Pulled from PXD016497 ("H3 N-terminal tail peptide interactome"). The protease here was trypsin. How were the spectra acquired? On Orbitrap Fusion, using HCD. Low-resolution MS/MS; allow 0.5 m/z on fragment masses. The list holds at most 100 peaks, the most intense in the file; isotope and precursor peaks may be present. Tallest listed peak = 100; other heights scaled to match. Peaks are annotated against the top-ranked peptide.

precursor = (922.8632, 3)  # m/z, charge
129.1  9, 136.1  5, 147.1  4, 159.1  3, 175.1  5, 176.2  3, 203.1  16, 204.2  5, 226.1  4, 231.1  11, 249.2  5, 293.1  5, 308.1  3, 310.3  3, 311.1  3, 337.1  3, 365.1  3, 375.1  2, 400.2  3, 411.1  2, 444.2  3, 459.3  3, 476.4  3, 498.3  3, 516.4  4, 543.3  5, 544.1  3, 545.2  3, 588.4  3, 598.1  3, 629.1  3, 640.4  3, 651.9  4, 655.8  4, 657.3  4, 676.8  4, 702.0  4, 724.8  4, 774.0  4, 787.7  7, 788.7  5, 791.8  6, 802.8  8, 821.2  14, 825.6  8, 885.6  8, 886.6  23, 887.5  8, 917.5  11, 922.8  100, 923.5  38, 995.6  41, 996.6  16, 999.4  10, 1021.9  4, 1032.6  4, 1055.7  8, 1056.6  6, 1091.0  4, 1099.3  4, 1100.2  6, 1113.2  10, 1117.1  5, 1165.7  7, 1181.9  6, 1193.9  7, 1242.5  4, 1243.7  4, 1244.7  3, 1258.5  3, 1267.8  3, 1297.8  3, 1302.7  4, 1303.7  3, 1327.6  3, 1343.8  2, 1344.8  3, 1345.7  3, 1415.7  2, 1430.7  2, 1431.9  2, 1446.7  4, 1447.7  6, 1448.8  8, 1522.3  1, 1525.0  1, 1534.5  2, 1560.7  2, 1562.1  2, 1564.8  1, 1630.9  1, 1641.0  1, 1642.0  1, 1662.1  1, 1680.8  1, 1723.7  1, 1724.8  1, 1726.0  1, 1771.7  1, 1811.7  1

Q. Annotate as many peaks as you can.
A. 175.1 y1; 995.6 y9; 498.3 y9(2+); 1165.7 y11; 1302.7 y12; 651.9 y12(2+); 1415.7 y13; 1641.0 y15; 821.2 y15(2+); 999.4 y18(2+); 1055.7 y19(2+); 825.6 y22(3+); 293.1 b2; 543.3 b4; 657.3 b5; 676.8 b11(2+); 886.6 b15(2+); 1091.0 b19(2+); 640.4 b5-NH3; 1446.7 b12-H2O; 136.1 imm. Y; 996.6 y9+i; 1303.7 y12+i; 1642.0 y15+i

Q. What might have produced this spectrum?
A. YELHNLLDKPQLHGIPVLVLGNKR (confidence 0.99)

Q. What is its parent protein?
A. MGC114718 protein (arl10b.L, Q52KX1), residues 109 to 132; the same sequence is also encoded elsewhere (other genes: 1).

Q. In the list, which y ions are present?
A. y1, y9, y11, y12, y13, y15, y18, y19 and y22.